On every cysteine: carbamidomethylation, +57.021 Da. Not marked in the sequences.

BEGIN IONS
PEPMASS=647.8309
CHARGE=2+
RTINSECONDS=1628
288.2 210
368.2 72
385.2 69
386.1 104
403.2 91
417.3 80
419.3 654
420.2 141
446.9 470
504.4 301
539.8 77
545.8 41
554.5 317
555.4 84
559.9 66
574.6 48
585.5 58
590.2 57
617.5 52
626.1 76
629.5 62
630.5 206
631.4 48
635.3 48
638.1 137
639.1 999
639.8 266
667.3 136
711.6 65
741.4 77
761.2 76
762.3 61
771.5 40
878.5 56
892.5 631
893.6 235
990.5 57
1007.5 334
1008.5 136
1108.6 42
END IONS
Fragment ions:
m/z 417.3: y3 +ELR
m/z 554.5: y4 +H
m/z 667.3: y5 +L
m/z 892.5: y7 +PQ
m/z 446.9: y7^2
m/z 1108.6: y9 +TD
m/z 403.2: b3 +WTD
m/z 741.4: b6 +PQL
m/z 878.5: b7 +H
m/z 545.8: y9-18^2
m/z 385.2: b3-18
m/z 386.1: b3-17
m/z 288.2: b2 or y2
m/z 504.4: y8^2 or b8^2
m/z 1007.5: y8 or b8
m/z 639.1: p-18^2
m/z 555.4: y4+i
m/z 893.6: y7+i
Possible identities:
  WTDPQLHELR (99%)
Modifications: none
Formula: C58H87N17O17
Theoretical neutral mass: 1293.6466 Da
Precursor mass error: +0.5 ppm
Intensity explained: 63%
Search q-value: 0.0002
Neutral mass: 1293.647 Da
Residues the ladder does not order: T2-D3, P4-Q5, E8-R10

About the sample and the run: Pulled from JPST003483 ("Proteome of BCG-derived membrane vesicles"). The sample derives from Mycobacterium tuberculosis variant bovis BCG. The proteomes of membrane vesicles (extracellular vesicles) from Mycobacterium bovis BCG were compared between two culture conditions: static culture in Sauton's medium, used for vaccine production, and planktonic culture in Mueller-Hinton II broth. Two samples came from each condition. Protein digestion was performed with trypsin. Data were collected on LTQ Orbitrap Velos Pro. Low-resolution MS/MS; allow 0.5 m/z on fragment masses.